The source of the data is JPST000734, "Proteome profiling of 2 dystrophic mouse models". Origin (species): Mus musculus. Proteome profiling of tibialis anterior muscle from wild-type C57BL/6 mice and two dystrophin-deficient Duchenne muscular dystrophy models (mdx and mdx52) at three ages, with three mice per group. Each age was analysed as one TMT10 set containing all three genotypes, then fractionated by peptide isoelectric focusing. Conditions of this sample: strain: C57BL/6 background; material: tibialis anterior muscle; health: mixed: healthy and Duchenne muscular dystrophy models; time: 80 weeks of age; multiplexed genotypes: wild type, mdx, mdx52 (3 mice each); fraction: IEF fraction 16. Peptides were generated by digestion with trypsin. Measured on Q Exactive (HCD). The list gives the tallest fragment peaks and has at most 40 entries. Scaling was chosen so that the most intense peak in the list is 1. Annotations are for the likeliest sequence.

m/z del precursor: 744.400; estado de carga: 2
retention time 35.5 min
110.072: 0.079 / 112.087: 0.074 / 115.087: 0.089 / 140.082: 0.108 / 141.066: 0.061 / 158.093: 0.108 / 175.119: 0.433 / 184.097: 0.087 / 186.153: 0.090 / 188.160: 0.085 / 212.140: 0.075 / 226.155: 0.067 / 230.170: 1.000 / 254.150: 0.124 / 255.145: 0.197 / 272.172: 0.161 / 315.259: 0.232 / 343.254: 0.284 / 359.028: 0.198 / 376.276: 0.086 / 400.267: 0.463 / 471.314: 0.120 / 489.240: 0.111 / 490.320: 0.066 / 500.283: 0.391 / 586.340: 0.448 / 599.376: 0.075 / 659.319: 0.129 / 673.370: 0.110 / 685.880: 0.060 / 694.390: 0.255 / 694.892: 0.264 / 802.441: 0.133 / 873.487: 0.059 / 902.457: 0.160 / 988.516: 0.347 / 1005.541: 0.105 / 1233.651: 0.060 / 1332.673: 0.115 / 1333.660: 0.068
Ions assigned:
- y1, 175.119
- y2, 272.172
- y3, 500.283
- y7, 902.457
- b1, 343.254
- b2, 471.314
- b3, 586.340
- b4, 673.370
- b6, 873.487
- b7, 988.516
- y1-NH3, 158.093
- y2-NH3, 255.145
- a1, 315.259
- imm(R-NH3), 112.087
- whole tag, 230.170
Peptide call: (tmt)-IQDSLSDK(succ)PR
Posterior probability: 90%
Modifications: a TMT 6/10/11-plex tag on the N-terminus and succinylation on K8
Elemental formula: C60[13C]4H107N16[15N]O23
Monoisotopic mass: 1486.7830 Da
Intensity explained: 57%
Bond coverage: 8 of 9
Species: Mus musculus
Neutral mass: 1486.785 Da
Order not shown by the fragments: L5-S6